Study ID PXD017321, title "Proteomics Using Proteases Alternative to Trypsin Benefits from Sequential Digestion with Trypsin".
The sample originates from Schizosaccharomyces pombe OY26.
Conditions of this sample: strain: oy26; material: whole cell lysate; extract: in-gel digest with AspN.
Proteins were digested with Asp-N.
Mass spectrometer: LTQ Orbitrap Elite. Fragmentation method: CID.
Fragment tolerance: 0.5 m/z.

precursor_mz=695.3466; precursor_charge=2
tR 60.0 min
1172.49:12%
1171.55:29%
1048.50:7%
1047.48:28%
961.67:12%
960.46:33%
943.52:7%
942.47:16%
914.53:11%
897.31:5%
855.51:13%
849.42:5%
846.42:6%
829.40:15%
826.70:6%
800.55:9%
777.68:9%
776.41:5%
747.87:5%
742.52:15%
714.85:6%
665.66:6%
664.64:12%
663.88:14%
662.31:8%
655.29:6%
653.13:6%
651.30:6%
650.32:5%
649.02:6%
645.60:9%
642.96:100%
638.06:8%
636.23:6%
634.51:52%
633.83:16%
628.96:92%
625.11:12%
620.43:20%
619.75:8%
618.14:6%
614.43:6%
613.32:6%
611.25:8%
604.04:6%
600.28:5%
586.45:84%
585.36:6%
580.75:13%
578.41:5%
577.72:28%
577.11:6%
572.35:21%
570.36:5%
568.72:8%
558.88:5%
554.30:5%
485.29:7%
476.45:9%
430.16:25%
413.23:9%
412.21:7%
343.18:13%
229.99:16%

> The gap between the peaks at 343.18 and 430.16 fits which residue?
The difference is 86.98, which corresponds to serine (S), residue mass 87.03.

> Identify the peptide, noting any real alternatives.
DNISPSTAQKEIS
Estimated confidence: 99%

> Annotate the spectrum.
229.99 = b2; 343.18 = b3; 412.21 = b4-H2O; 413.23 = b4-NH3; 430.16 = b4; 580.75 = y11 2+; 586.45 = b11 2+; 628.96 = y12-H2O 2+; 642.96 = b12 2+; 776.41 = y7; 846.42 = y8-NH3; 897.31 = b9-NH3; 914.53 = b9; 942.47 = y9-H2O; 960.46 = y9; 1047.48 = y10; 1048.50 = y10 iso1; 1171.55 = b11; 1172.49 = b11 iso1

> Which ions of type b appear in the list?
b2, b3, b4, b9, b11 and b12.

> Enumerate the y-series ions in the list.
y7, y9, y10 and y11.

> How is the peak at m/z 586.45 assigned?
m/z 586.45 is identified as b11 2+, representing the first 11 residues (DNISPSTAQKE), charge 2+.

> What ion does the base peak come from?
m/z: 642.96 | Ion: b12 2+ | Description: the first 12 residues (DNISPSTAQKEI), charge 2+